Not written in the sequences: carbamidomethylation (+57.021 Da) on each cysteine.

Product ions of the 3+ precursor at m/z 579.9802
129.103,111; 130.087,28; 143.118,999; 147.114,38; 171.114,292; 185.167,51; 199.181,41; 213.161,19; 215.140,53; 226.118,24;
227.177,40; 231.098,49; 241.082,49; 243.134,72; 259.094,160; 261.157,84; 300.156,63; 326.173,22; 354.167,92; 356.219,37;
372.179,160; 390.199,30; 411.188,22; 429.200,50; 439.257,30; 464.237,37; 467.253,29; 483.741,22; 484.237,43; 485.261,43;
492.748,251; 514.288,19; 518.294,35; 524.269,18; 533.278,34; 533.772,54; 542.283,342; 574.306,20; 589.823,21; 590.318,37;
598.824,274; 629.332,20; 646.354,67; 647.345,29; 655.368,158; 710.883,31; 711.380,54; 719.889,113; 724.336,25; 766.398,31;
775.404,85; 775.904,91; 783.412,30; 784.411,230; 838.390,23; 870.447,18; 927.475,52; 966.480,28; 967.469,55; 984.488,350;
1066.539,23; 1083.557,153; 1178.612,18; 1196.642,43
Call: GIEELLVGGSHQKENK
Chance of being right: 99%
Modifications: none
Elemental formula: C74H124N22O26
Error: +7.5 ppm
Intensity explained: 96%
Backbone bonds with an ion: 14 of 15
Protein: Collagen alpha-1(VI) chain (LOC110091157, A0A6J0VGY4)
Measured neutral mass: 1736.919 Da
Residues whose order the peaks leave open: G1-I2
Interpreted peaks: 147.114 is y1, 261.157 is y2, 390.199 is y3, 518.294 is y4, 646.354 is y5, 783.412 is y6, 870.447 is y7, 927.475 is y8, 464.237 is y8^2, 984.488 is y9, 492.748 is y9^2, 1083.557 is y10, 1196.642 is y11, 598.824 is y11^2, 719.889 is y13^2, 784.411 is y14^2, 171.114 is b2, 300.156 is b3, 429.200 is b4, 542.283 is b5, 655.368 is b6, 129.103 is y1-18, 130.087 is y1-17, 629.332 is y5-17, 966.480 is y9-18, 967.469 is y9-17, 483.741 is y9-18^2, 484.237 is y9-17^2, 1066.539 is y10-17, 533.278 is y10-18^2, 533.772 is y10-17^2, 589.823 is y11-18^2, 590.318 is y11-17^2, 710.883 is y13-18^2, 711.380 is y13-17^2, 775.404 is y14-18^2, 775.904 is y14-17^2, 411.188 is b4-18, 524.269 is b5-18, 143.118 is a2, 514.288 is a5, 574.306 is p-17^3, 185.167 is LV-28 internal, 199.181 is LL-28 internal, 213.161 is LV internal, 215.140 is IE-28 internal, 227.177 is LL internal, 231.098 is EE-28 internal, 241.082 is EE-18 internal, 243.134 is IE internal, 259.094 is EE internal, 354.167 is IEE-18 internal, 356.219 is ELL internal, 372.179 is IEE internal, 485.261 is IEEL internal

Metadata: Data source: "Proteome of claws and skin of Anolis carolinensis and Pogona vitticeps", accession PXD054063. Organisms in this study: Anolis carolinensis and Pogona vitticeps. Recorded for this sample: material: back skin. Digestion was done with trypsin. The mass spectrometer used was Orbitrap Exploris 480, with HCD as the fragmentation method.